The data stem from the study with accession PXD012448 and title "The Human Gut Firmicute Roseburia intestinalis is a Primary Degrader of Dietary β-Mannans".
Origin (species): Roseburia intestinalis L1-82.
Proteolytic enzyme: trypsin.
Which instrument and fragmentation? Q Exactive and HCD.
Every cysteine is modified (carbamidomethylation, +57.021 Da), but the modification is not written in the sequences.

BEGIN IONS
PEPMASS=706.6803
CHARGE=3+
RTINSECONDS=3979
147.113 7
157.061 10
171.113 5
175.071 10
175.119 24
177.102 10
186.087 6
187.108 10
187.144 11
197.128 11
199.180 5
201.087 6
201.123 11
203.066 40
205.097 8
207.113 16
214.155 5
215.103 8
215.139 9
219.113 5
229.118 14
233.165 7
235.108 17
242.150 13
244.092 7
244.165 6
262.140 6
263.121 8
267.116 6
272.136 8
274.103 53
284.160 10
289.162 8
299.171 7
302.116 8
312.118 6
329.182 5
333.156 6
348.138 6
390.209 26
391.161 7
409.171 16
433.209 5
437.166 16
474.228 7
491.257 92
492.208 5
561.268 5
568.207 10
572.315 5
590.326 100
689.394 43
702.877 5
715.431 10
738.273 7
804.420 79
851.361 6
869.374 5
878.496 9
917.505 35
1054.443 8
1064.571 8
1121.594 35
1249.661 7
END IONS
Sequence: SDAYMSTLQGFLDVVTTNR
Conf.: very high, 99%
Elemental formula: C91H144N24O32S
Matched intensity: 84%
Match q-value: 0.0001
Source protein: ATPase (RIL182_01880, C7G7Q7)
Organism: Roseburia intestinalis
Neutral mass: 2117.019 Da
Annotated peaks: 175.071 a2, 175.119 y1, 177.102 GF-CO internal, 186.087 QG internal, 187.108 DV-CO internal, 187.144 TL-CO internal, 197.128 TL-H2O internal, 201.123 VT internal, 203.066 b2, 205.097 GF internal, 207.113 AY-CO internal, 214.155 LQ-CO internal, 215.103 DV internal, 215.139 TL internal, 229.118 LD internal, 235.108 AY internal, 242.150 LQ internal, 272.136 y2-NH3, 274.103 b3, 289.162 y2, 299.171 LQG internal, 333.156 QGF internal, 390.209 y3, 409.171 a4, 433.209 MSTL internal, 437.166 b4, 474.228 y4-NH3, 491.257 y4, 568.207 b5, 572.315 y5-H2O, 590.326 y5, 689.394 y6, 738.273 b7-H2O, 804.420 y7, 851.361 b8-H2O, 869.374 b8, 917.505 y8, 1054.443 b10, 1064.571 y9, 1121.594 y10, 1249.661 y11